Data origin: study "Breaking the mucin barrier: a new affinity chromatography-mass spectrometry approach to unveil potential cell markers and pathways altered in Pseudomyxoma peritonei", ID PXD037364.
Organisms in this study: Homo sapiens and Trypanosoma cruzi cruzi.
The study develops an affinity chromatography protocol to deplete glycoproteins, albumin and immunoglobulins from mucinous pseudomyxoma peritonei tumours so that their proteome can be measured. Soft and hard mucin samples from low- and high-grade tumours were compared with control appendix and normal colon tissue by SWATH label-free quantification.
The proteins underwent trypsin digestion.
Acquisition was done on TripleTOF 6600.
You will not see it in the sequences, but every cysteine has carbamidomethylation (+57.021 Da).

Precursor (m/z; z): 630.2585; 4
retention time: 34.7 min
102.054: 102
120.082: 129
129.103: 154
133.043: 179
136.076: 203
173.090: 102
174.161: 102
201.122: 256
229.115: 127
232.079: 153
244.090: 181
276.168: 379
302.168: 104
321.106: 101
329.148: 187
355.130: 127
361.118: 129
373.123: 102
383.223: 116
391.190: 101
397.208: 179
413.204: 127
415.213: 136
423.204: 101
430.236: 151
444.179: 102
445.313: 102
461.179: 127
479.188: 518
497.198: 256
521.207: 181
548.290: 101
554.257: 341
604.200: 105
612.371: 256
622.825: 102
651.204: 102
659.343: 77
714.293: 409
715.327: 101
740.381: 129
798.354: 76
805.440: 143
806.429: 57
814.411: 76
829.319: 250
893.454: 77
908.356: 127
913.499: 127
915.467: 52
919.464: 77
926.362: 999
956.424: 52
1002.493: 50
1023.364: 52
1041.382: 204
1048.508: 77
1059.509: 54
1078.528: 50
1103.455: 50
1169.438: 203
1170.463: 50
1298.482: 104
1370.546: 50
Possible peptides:
- EVVSLTEACCAEGADPDCYDTR, probability 99%
Precursor mass error: -1.8 ppm | Bonds covered: 11 of 21 | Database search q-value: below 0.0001 | From protein: Vitamin D-binding protein (GC, P02774) | Species: Homo sapiens
Fragment assignments: 102.054 a1; 133.043 imm C(cam); 136.076 imm Y; 201.122 a2; 229.115 b2; 244.090 int(GAD); 276.168 y2; 302.168 int(SLT); 361.118 int(EAC); 391.190 y3; 397.208 b4-H2O; 415.213 b4; 521.207 y8++; 554.257 y4; 651.204 int(PDCYD); 714.293 y5; 740.381 b7-H2O; 829.319 y6; 908.356 y7-H2O; 926.362 y7; 1023.364 y8-H2O; 1041.382 y8; 1169.438 y10; 1298.482 y11